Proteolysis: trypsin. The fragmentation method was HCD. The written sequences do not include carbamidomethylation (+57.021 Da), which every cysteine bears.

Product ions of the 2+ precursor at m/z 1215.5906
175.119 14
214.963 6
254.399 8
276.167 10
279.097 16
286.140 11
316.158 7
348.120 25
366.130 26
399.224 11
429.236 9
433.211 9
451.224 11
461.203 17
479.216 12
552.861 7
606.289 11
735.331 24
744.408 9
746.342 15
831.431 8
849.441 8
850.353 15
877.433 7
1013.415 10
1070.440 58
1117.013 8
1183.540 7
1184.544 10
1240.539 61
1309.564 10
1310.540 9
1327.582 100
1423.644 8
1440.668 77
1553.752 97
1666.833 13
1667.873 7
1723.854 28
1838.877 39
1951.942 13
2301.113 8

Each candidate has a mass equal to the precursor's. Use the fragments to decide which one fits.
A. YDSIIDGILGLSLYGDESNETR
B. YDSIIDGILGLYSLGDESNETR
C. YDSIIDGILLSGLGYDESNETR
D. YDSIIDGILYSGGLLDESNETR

C
b and y ions matched to peaks: 17 for A, 15 for B, 20 for C and 15 for D.

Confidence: 0.99
Interpreted peaks: 175.12 [y1], 276.17 [y2], 279.10 [b2], 286.14 [internal-IDG], 348.12 [b3-H2O], 366.13 [b3], 399.22 [internal-IIDG], 429.24 [internal-DSII], 461.20 [b4-H2O], 479.22 [b4], 606.29 [y5], 735.33 [y6], 746.34 [b7-H2O], 849.44 [a8], 850.35 [y7], 877.43 [b8], 1013.42 [y8], 1070.44 [y9], 1183.54 [y10], 1184.54 [y10 iso1], 1240.54 [y11], 1309.56 [y12-H2O], 1310.54 [y12-NH3], 1327.58 [y12], 1423.64 [y13-NH3], 1440.67 [y13], 1553.75 [y14], 1666.83 [y15], 1723.85 [y16], 1838.88 [y17], 1951.94 [y18]